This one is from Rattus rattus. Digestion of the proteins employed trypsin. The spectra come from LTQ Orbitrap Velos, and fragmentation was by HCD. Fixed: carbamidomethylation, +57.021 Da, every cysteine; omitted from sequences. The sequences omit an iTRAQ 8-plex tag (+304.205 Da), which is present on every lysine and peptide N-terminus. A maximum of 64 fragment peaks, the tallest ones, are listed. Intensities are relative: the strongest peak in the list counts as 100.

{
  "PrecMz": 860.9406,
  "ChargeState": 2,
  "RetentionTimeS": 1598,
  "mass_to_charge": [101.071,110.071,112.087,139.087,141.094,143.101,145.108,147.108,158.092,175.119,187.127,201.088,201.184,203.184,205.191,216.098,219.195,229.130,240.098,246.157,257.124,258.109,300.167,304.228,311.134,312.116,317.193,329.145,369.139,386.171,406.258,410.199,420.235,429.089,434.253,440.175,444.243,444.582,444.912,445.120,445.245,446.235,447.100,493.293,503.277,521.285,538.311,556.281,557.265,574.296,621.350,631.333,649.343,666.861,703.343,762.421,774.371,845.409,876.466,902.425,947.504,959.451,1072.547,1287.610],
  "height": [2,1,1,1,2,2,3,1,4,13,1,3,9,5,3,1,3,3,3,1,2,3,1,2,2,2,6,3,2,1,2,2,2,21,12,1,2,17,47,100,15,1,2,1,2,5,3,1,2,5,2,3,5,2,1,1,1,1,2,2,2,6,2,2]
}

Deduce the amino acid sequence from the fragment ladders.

The precursor sits at m/z 860.9406 with charge 2+, so the neutral mass is 1719.867 Da.

y series, read from the C-terminus, beginning at water plus a proton (19.018):
y1 175.119: +156.101 = R
y2 246.157: +71.038 = A
y3 317.193: +71.036 = A
y4 446.235: +129.042 = E
y5 574.296: +128.061 = Q
y6 703.343: +129.047 = E
y7 774.371: +71.028 = A
y8 845.409: +71.038 = A
y9 902.425: +57.016 = G
y10 959.451: +57.026 = G
y11 1072.547: +113.096 = L/I
Final y -> MH+: 648.33 = a stretch of undetermined residues

Stepping through the b ions from the N-terminus, beginning from a proton (1.007):
b1 434.253: +433.246 = E with the terminal +304.21
b2 521.285: +87.032 = S
b3 649.343: +128.058 = Q
b4 762.421: +113.078 = L/I
b(n) 876.466: +114.045 = tentatively N, or G + G
b(n) 947.504: +71.038 = A

ESQLGGAAEQEAAR, calculated mass 1719.869 Da, is the peptide that was matched. Caveat: nothing in these steps tells L from I.

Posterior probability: 99%
Identified fragments:
101.071,Imm-Q
112.087,Imm-R-NH3
158.092,y1-NH3
175.119,y1
229.130,y2-NH3
246.157,y2
257.124,internal GGAA
300.167,y3-NH3
311.134,internal AEQ-H2O
317.193,y3
329.145,internal AEQ
406.258,a1
434.253,b1
446.235,y4
493.293,a2
503.277,b2-H2O
521.285,b2
556.281,y5-H2O
557.265,y5-NH3
574.296,y5
621.350,a3
631.333,b3-H2O
649.343,b3
703.343,y6
762.421,b4
774.371,y7
845.409,y8
876.466,b6
902.425,y9
947.504,b7
959.451,y10
1072.547,y11
1287.610,y13